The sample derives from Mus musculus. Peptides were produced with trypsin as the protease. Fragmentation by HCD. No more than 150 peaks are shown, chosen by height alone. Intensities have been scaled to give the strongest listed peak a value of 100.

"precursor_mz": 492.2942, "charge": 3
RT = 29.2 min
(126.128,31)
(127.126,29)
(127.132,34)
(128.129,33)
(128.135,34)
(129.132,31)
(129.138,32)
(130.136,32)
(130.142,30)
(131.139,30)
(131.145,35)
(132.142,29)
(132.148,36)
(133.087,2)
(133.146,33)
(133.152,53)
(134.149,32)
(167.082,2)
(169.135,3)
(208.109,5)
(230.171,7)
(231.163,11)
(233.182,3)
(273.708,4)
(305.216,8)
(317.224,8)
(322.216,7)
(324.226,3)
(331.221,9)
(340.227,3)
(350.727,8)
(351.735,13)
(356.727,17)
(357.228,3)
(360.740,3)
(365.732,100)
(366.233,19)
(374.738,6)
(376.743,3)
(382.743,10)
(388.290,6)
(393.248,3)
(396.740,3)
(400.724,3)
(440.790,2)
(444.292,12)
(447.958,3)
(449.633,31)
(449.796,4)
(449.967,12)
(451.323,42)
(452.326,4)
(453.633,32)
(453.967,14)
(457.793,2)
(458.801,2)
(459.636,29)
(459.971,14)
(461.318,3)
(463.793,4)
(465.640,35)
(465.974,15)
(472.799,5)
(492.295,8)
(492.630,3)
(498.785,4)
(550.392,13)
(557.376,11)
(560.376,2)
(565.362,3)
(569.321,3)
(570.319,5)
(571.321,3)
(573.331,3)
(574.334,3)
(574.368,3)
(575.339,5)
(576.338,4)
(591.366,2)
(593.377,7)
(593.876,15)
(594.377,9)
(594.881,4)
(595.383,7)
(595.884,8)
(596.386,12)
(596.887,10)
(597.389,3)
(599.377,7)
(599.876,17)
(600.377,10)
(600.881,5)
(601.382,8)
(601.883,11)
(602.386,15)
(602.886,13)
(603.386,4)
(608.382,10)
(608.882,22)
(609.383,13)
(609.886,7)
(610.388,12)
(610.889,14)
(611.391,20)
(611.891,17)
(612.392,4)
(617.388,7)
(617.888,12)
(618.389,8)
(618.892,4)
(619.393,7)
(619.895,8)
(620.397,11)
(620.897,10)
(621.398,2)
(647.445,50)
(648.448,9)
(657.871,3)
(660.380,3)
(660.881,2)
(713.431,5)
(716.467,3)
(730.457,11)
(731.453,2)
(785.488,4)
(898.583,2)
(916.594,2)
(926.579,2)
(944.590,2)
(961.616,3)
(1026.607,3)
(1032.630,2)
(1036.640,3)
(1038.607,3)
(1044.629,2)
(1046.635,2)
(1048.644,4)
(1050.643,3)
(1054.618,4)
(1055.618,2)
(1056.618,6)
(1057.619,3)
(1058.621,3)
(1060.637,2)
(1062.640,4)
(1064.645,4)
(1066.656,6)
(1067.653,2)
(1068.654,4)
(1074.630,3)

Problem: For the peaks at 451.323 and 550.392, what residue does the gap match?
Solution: Peak-to-peak difference 99.069; matches valine (V), residue mass 99.068.

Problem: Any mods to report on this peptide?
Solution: Affirmative: a TMTpro tag on the N-terminus, phosphorylation on S4 and a TMTpro tag on K7.

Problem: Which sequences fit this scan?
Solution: [TMTpro]-RLSS[Phospho]PVK[TMTpro] [95%]

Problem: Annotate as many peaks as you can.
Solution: reporter = 126.128, reporter = 127.126, reporter = 127.132, reporter = 128.129, reporter = 128.135, reporter = 129.132, reporter = 129.138, reporter = 130.136, reporter = 130.142, reporter = 131.139, reporter = 131.145, reporter = 132.142, reporter = 132.148, reporter = 133.146, reporter = 133.152, reporter = 134.149, b_1++ = 231.163, intact tag = 305.216, b_3-H2O++ = 322.216, y_3++ = 324.226, b_3++ = 331.221, b_4-H3PO4++ = 365.732, b_4-H3PO4++ iso1 = 366.233, y_1 = 451.323, y_1 iso1 = 452.326, prec-H3PO4+++ = 459.636, prec-H3PO4+++ iso1 = 459.971, b_1 = 461.318, b_6-H3PO4++ = 463.793, prec+++ = 492.295, prec+++ iso1 = 492.630, y_2 = 550.392, b_2-NH3 = 557.376, y_3 = 647.445, y_3 iso1 = 648.448, y_4-H3PO4 = 716.467, b_4-H3PO4 = 730.457, b_6-H3PO4 = 926.579

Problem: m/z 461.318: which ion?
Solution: At m/z 461.318 the ion is b_1, which denotes the first residue (R), charge 1+.

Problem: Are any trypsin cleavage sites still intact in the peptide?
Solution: 1 skipped, after R1.

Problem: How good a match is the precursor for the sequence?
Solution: theoretical_mz=492.2928; error=+2.9 ppm.

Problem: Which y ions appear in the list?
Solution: y1, y2 and y3.